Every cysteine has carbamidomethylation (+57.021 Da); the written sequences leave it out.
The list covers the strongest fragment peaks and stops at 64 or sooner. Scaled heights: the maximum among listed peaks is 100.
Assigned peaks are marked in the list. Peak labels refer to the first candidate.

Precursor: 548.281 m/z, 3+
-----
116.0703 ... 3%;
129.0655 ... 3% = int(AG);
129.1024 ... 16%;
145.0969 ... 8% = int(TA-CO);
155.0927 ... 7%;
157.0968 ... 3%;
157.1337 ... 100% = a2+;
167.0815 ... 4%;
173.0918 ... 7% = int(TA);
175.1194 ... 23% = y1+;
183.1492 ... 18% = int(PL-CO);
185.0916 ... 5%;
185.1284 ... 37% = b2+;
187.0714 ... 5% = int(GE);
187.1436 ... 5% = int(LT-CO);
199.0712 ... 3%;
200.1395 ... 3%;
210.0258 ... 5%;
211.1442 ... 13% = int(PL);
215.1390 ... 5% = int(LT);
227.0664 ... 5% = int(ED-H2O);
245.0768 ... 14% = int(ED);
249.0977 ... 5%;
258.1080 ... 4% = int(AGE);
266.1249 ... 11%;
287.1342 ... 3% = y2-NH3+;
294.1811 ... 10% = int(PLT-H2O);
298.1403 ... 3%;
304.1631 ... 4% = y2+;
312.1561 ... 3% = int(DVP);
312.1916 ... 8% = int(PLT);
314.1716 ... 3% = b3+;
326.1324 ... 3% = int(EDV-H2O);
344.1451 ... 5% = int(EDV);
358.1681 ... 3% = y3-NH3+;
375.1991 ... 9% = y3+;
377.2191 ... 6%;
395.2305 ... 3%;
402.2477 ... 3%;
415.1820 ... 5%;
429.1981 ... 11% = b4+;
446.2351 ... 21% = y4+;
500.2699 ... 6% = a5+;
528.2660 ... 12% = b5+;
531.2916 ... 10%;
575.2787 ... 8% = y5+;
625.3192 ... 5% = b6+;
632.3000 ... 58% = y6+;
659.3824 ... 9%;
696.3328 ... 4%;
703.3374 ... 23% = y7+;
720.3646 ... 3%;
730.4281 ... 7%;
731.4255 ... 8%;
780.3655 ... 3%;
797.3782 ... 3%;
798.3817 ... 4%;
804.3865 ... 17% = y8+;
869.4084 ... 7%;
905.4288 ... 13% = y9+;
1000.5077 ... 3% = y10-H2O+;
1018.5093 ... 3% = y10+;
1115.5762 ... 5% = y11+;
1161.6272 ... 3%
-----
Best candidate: AIEDVPLTTAGEAAER, 99%
Modifications: none
Molecular formula: C69H115N19O27
Cleavages seen: 14 of 15
Observed mass: 1641.821 Da
Order not shown by the fragments: A1-I2
Probable co-eluting peptide: HQTLSETLAKELNR [z=3] - b2+ 266.1249, y3+ 402.2477, y4+ 531.2916, y5+ 659.3824, b6+ 696.3328, b7+ 797.3782

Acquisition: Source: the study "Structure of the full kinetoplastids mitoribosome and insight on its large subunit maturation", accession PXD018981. The study's record names Leishmania tarentolae and Trypanosoma cruzi cruzi. enzyme=trypsin. Data acquired on Q Exactive.